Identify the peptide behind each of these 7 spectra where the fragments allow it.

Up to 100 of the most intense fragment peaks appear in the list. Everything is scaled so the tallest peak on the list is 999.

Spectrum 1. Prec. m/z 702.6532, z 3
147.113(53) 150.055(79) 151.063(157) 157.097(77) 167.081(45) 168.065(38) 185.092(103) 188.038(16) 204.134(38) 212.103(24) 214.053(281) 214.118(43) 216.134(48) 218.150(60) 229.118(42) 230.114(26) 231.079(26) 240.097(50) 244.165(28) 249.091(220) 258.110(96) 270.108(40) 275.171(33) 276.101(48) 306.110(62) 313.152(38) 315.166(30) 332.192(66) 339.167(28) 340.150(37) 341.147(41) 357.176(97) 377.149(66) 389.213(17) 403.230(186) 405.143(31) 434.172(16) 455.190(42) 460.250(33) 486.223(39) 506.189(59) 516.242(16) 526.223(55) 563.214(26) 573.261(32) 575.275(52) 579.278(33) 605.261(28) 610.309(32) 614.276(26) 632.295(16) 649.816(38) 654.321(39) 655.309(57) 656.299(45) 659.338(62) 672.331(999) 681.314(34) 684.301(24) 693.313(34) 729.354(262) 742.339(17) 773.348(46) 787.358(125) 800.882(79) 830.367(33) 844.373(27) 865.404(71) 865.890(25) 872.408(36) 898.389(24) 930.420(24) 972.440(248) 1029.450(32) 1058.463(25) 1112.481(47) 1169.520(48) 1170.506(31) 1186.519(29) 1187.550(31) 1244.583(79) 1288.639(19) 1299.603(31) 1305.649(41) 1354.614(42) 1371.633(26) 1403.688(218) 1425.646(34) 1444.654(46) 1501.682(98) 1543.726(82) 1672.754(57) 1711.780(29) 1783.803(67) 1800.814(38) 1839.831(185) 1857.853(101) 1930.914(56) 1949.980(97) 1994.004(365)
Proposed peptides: {"TM[+15.9949]QEVEQSK[+57.0215]GQDPGDANAK": 0.75}
Ion assignments:
y1	147.113
b2-CH4SO	185.092
y2	218.150
EV internal	229.118
QE-CO internal	230.114
b2-H2O	231.079
QE-H2O internal	240.097
b2	249.091
QE internal	258.110
DPG internal	270.108
M[+15.9949]Q internal	276.101
b3-CH4SO	313.152
y3-NH3	315.166
y3	332.192
QEV-H2O internal	339.167
QDP internal	341.147
QEV internal	357.176
b3	377.149
y4	403.230
M[+15.9949]QE internal	405.143
PGDAN internal	455.190
QEVE internal	486.223
b4	506.189
PGDANA internal	526.223
y6	575.275
y11^2	579.278
b5	605.261
y7-H2O	654.321
y7-NH3	655.309
y7	672.331
prec-CH4SO^3	681.314
y14-H2O^2	742.339
y8	787.358
y15^2	800.882
y16^2	865.404
y9-NH3	898.389
y10	972.440
y12	1244.583
y14	1501.682
y16-H2O	1711.780
y17-H2O	1839.831
y17	1857.853

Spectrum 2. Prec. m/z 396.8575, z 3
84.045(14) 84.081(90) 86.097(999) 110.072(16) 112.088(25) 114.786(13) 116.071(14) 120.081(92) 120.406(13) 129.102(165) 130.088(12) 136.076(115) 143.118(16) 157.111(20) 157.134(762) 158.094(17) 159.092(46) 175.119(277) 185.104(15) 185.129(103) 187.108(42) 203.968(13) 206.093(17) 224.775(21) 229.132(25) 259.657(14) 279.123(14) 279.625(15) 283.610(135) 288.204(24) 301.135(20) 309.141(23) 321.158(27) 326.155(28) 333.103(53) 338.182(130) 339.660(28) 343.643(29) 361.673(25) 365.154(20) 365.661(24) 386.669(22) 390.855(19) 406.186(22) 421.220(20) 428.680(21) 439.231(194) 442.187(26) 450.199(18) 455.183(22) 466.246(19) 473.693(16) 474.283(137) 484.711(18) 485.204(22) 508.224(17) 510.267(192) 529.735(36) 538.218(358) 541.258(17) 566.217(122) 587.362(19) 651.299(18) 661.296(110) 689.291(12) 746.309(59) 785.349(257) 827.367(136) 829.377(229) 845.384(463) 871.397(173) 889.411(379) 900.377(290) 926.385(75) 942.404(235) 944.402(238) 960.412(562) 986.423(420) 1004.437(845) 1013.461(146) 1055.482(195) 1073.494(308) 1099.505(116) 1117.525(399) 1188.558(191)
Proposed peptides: {"ALDVYETALR with a calcium ion in place of two protons (+37.947 Da); the site is not settled": 0.75}
Ion assignments:
imm(L/I)	86.097
imm(R-NH3)	112.088
imm(Y)	136.076
a2	157.134
y1-NH3	158.094
y1	175.119
b2	185.129
y2	288.204
y6-H2O^2	386.669
prec-H2O^3	390.855
y7-H2O	871.397
y7	889.411
y8-H2O	986.423
y8	1004.437
y9-H2O	1099.505
y9	1117.525
prec	1188.558

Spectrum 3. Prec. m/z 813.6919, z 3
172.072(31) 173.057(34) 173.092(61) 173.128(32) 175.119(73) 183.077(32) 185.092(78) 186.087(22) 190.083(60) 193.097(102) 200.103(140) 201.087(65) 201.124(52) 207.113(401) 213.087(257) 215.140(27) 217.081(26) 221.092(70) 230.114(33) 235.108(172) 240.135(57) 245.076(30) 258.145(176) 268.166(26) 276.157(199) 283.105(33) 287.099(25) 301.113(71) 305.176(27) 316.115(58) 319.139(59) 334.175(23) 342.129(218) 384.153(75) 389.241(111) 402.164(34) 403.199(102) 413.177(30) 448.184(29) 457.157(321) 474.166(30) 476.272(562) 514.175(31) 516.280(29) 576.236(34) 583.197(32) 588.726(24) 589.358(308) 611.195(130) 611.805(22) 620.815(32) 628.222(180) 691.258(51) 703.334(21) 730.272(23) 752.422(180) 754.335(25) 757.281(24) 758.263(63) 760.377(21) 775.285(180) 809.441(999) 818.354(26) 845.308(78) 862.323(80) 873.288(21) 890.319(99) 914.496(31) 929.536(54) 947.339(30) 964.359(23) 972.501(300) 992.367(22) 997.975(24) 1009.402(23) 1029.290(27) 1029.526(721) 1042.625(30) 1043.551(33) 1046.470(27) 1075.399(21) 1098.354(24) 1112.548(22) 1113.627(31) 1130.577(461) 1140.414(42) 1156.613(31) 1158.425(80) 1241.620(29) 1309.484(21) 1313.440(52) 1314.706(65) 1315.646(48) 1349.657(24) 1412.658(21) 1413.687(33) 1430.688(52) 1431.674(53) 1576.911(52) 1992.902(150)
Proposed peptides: {"YAPDEDGNFN[+0.9840]GQTGYGYISIEK": 0.99}
Protein: Gfo/Idh/MocA-like oxidoreductase N-terminal domain-containing protein (BJF96_g6071, A0A2J8C1F0)
Order not shown by the fragments: Y1-A2, P3-D4, G7-N8, G11-Q12, E21-K22
Ion assignments:
GN internal	172.072
DG internal	173.057
IS-CO internal	173.128
PD-CO internal	185.092
GQ internal	186.087
GY-CO internal	193.097
IS internal	201.124
a2	207.113
PD internal	213.087
DE-CO internal	217.081
GY internal	221.092
QT internal	230.114
b2	235.108
DE internal	245.076
y2-H2O	258.145
y2	276.157
DGN internal	287.099
N[+0.9840]GQ internal	301.113
GNF internal	319.139
GYI internal	334.175
PDE internal	342.129
y3	389.241
N[+0.9840]GQT internal	402.164
FN[+0.9840]GQ internal	448.184
PDED internal	457.157
y4	476.272
PDEDG internal	514.175
b5	576.236
y5	589.358
y11-H2O^2	620.815
PDEDGN internal	628.222
b6	691.258
b7-H2O	730.272
y6	752.422
y7	809.441
b8	862.323
y8	972.501
b9-NH3	992.367
b9	1009.402
y9	1029.526
y10	1130.577
y11-NH3	1241.620
y12	1315.646
y13-H2O	1412.658
y13	1430.688
y18	1992.902

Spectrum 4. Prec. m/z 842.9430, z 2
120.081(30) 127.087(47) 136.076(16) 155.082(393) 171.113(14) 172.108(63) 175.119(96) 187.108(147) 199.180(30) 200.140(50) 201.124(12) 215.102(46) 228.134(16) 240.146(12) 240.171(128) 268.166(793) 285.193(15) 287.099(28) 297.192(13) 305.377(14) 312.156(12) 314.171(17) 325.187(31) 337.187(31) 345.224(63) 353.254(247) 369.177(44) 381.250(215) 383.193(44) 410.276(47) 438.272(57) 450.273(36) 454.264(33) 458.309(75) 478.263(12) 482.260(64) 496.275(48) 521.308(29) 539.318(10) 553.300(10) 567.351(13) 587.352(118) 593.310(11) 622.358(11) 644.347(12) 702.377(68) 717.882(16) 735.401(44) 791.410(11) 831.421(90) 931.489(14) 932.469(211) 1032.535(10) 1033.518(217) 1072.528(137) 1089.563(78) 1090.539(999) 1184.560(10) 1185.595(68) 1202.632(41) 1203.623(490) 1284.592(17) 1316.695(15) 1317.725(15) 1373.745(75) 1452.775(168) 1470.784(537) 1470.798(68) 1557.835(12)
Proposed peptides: {"DVPGLLGTTEN[+0.9840]ELGIR": 0.99}
Order not shown by the fragments: D1-V2, G14-I15
Ion assignments:
PG-CO internal	127.087
PG internal	155.082
GL internal	171.113
y1	175.119
a2	187.108
b2	215.102
PGL internal	268.166
b3	312.156
y3	345.224
b4	369.177
PGLL internal	381.250
PGLLG internal	438.272
a5	454.264
y4	458.309
b5	482.260
PGLLGT internal	539.318
y5	587.352
y11-H2O^2	593.310
y6	702.377
b8-H2O	735.401
y7	831.421
y8	932.469
y9	1033.518
y10-H2O	1072.528
y10	1090.539
y11	1203.623
y12	1316.695
y14-H2O	1452.775
y14	1470.784

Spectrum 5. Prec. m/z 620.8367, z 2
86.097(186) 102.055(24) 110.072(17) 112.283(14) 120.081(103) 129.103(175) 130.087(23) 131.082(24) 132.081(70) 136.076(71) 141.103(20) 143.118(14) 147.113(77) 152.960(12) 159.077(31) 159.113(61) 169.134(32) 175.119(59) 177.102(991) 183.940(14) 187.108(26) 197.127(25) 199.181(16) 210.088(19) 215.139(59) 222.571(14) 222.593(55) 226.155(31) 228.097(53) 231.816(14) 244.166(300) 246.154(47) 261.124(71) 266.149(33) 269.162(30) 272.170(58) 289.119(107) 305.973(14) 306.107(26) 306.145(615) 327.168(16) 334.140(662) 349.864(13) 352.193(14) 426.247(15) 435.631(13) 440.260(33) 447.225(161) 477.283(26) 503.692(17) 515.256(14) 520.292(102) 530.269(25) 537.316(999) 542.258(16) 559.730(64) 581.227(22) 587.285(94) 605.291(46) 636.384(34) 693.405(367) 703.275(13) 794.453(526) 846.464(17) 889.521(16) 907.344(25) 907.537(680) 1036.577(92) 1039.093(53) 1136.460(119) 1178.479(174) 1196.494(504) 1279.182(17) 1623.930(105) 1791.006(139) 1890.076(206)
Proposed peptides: {"[+57.0215]-FELTGVPPAPR": 0.85}
Protein: Hsp70-like protein (BJF96_g302, A0A2J8E5I6)
Order not shown by the fragments: P8-A9
Ion assignments:
imm(L/I)	86.097
imm(E)	102.055
imm(F)	120.081
TG-CO internal	131.082
TG internal	159.077
VP-CO internal	169.134
y1	175.119
a1	177.102
VP internal	197.127
LT internal	215.139
PPA internal	266.149
y5^2	269.162
y2	272.170
a2	306.145
b2	334.140
y4	440.260
b3	447.225
y5-NH3	520.292
y5	537.316
b5-H2O	587.285
b5	605.291
y6	636.384
y7	693.405
y8	794.453
y9-H2O	889.521
y9	907.537
y10	1036.577

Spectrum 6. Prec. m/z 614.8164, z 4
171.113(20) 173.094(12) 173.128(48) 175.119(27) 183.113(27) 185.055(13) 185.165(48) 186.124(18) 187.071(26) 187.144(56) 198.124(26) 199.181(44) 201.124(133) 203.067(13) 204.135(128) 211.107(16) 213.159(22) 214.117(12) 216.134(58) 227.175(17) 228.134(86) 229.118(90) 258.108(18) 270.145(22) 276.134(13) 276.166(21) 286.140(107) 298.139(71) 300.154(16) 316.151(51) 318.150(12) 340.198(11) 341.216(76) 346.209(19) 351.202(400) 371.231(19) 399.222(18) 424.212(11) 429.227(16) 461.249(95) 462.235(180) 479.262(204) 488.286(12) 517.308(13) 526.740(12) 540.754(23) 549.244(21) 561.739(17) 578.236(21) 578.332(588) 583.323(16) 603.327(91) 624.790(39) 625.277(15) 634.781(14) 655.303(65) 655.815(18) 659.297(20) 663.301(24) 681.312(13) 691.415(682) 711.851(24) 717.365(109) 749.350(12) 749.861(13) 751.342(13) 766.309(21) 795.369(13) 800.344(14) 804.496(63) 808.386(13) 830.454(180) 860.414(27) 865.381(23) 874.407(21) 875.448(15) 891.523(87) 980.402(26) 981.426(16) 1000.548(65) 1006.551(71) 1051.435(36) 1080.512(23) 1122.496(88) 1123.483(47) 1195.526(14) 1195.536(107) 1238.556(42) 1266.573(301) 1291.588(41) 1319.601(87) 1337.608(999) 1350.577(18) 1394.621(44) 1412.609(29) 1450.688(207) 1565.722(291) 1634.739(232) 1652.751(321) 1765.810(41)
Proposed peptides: {"SKGGDVDH[+57.0215]QVDAALDSLLVQFGK": 0.65}
Ion assignments:
SL-CO internal	173.128
SL-H2O internal	183.113
DS-H2O internal	185.055
LV-CO internal	185.165
y2-H2O	186.124
DA internal	187.071
b2-H2O	198.124
LL-CO internal	199.181
SL internal	201.124
DS internal	203.067
y2	204.135
LV internal	213.159
b2	216.134
LL internal	227.175
QV internal	228.134
LD internal	229.118
DAA internal	258.108
QF internal	276.134
VDA internal	286.140
LDS-H2O internal	298.139
ALD internal	300.154
LDS internal	316.151
LVQ internal	341.216
y6^2	346.209
y3	351.202
y4-H2O	461.249
y4-NH3	462.235
y4	479.262
LVQF internal	488.286
b10^2	540.754
y5	578.332
b12-H2O^2	624.790
b12-NH3^2	625.277
b7	659.297
y6	691.415
y7	804.496
b17-H2O^2	874.407
y8	891.523
b9	981.426
y9	1006.551
b10	1080.512
b11	1195.536
b12	1266.573
b13-H2O	1319.601
b13	1337.608
b14	1450.688
b15	1565.722
b16-H2O	1634.739
b16	1652.751
b17	1765.810

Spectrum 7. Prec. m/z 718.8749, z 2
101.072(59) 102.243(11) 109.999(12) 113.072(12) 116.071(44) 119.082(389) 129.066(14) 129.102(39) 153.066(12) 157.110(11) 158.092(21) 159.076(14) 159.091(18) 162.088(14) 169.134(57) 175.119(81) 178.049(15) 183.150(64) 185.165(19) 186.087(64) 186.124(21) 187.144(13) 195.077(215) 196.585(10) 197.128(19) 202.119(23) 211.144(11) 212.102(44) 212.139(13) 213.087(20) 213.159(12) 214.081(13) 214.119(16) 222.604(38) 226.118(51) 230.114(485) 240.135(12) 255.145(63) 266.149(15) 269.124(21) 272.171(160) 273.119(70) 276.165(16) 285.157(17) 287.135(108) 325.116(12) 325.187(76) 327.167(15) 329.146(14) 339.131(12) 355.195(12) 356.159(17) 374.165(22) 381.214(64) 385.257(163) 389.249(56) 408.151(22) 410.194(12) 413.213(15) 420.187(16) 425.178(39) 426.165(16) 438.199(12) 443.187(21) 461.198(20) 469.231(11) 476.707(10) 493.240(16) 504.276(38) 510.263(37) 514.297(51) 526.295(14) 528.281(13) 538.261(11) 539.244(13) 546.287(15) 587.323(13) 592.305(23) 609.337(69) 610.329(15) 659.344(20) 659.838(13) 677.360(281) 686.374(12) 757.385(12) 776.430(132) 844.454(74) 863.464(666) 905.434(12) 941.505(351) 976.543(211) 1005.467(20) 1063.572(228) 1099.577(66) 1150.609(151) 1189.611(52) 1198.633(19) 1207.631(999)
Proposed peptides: {"TQGSSISVYELPR": 0.99}
Protein: Eukaryotic translation initiation factor 3 subunit B (PRT1, A0A2J8DTU9)
Peptide ends: one end was not made by the enzyme
Order not shown by the fragments: T1-Q2
Ion assignments:
imm(Q)	101.072
y1-H2O	157.110
y1-NH3	158.092
y1	175.119
LP-CO internal	183.150
QG internal	186.087
a2	202.119
LP internal	211.144
b2-H2O	212.102
b2-NH3	213.087
b2	230.114
y2-NH3	255.145
b3-H2O	269.124
y2	272.171
QGS internal	273.119
b3	287.135
b4-H2O	356.159
b4	374.165
y3	385.257
b5-H2O	443.187
b5	461.198
y4	514.297
y5-H2O	659.344
y12-NH3^2	659.838
y5	677.360
y6	776.430
y7	863.464
b9-H2O	905.434
y8	976.543
y9	1063.572
y10	1150.609
y11-H2O	1189.611
y11	1207.631

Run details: Sample: Verticillium dahliae JR2. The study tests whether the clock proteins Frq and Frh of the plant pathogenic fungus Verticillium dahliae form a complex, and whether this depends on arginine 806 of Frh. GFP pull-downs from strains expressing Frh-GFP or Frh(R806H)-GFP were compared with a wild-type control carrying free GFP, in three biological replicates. Digestion: trypsin. The spectra were recorded on Q Exactive HF. Charge deconvolution was applied to those fragments whose charge was readable.